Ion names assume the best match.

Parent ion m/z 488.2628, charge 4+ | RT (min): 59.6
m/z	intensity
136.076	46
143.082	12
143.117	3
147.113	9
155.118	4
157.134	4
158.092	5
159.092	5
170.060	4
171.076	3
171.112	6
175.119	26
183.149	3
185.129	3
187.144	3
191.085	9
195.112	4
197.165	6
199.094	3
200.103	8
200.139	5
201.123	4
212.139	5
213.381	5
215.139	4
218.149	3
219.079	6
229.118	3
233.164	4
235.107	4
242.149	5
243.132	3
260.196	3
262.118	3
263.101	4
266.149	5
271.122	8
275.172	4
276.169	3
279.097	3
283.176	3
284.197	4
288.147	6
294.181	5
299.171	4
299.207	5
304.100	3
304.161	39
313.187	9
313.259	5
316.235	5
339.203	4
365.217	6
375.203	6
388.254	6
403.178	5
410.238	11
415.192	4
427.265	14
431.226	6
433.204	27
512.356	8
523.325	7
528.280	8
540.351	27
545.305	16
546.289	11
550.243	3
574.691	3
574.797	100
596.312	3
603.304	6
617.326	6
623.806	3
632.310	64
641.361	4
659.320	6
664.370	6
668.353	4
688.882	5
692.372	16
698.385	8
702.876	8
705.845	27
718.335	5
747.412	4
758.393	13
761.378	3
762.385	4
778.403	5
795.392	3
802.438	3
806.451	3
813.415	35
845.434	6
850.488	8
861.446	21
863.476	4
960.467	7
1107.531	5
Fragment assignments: int(VA-CO) (143.117), int(AI-CO) (157.134), y1-NH3 (158.092), int(VA) (171.112), y1 (175.119), int(AI) (185.129), int(AQ) (200.103), int(IE-CO) (215.139), int(FD-CO) (235.107), int(QL) (242.149), int(IE) (243.132), int(FD) (263.101), int(MR) (288.147), int(VAQ) (299.171), b3 (299.207), y2 (304.161), int(AQL) (313.187), int(DMR) (403.178), b4-NH3 (410.238), y3-H2O (415.192), b4 (427.265), y7^2 (431.226), y3 (433.204), a5 (512.356), b5-NH3 (523.325), y4-H2O (528.280), b5 (540.351), y4 (546.289), int(FDMR) (550.243), y9^2 (574.797), y5 (617.326), y10^2 (632.310), b12^2 (702.876), y11^2 (705.845), y12^2 (762.385), b7 (802.438), y7 (861.446)
Leading candidate: KVAQLFDMRPFAIEER (99%)
Theoretical neutral mass: 1949.0193 Da | Cleavages seen: 11 of 15 | Observed mass: 1949.022 Da

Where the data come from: Material from Maribacter sp. MAR_2009_72 was analysed. The proteins were cleaved with trypsin. Note that the data were acquired on Q Exactive HF with HCD fragmentation.